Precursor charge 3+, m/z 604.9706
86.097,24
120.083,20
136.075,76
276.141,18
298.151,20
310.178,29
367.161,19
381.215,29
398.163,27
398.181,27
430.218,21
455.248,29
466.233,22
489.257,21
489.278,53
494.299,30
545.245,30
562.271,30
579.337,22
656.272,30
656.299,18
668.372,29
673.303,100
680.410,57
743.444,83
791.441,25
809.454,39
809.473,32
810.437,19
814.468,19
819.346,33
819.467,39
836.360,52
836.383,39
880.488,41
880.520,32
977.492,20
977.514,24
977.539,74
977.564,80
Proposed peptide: DPANFQYPAESVLAYK
Conf.: 99%
Also possible: -
Mods: none; Formula: C84H121N19O26; Error: +9.3 ppm; Cleavages seen: 10 of 15; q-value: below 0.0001; Protein: NAD(P)H dehydrogenase [quinone] 1 (NQO1, P15559); Position in protein: 62-77; Protein's organism: Homo sapiens; Residues whose order the peaks leave open: D1-N4, S11-V12, Y15-K16
Assignments:
86.097 → L/I immonium
120.083 → F immonium
136.075 → Y immonium
310.178 → y2
381.215 → y3
398.163 → b4
489.278 → y9²⁺
494.299 → y4
545.245 → b5
656.272 → b6-NH3
673.303 → b6
680.410 → y6
791.441 → y7-H2O
809.454 → y7
819.346 → b7-NH3
836.360 → b7
880.488 → y8
977.539 → y9

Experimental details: Taxon: Homo sapiens. The peptides result from digestion with trypsin. Instrument of acquisition: TripleTOF 5600.